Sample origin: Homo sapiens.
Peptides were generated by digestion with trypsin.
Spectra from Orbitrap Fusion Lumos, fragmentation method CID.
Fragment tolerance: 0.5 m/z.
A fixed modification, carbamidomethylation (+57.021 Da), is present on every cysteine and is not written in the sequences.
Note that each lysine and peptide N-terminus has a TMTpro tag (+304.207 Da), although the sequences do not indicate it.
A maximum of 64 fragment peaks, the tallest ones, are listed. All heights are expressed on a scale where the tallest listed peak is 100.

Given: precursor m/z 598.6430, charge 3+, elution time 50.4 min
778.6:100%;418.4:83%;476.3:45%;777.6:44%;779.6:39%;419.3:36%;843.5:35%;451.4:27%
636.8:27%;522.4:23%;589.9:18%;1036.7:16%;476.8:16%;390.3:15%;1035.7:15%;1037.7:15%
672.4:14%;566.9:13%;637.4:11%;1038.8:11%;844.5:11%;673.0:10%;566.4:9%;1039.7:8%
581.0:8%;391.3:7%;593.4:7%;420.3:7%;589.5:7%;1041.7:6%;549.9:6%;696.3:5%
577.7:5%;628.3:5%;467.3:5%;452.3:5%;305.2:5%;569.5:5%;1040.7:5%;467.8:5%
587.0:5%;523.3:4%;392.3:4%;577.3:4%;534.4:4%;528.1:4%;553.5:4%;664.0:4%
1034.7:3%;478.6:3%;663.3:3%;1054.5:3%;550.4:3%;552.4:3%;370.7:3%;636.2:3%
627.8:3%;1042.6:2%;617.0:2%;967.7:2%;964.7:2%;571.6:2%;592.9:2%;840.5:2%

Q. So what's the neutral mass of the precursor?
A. Using (m/z − 1.00728) × 3, the mass is 1792.907 Da.

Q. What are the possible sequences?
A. SSGCFPNM[Oxidation]AAK, 0.99

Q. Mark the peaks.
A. y1+ = 451.4; y2+ = 522.4; y3+ = 593.4; y6++ = 476.3; y7++ = 549.9; b4+ = 696.3; b5+ = 843.5; b7+ = 1054.5; b9++ = 636.8; b10++ = 672.4; y1+ isotope = 452.3; y2+ isotope = 523.3; b5+ isotope = 844.5

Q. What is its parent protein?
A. Far upstream element-binding protein 3 (FUBP3, Q96I24), residues 457 to 467.

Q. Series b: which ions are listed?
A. b4, b5, b7, b9 and b10.

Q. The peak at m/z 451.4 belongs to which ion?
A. m/z 451.4 is identified as y1+, representing the last residue (K), charge 1+.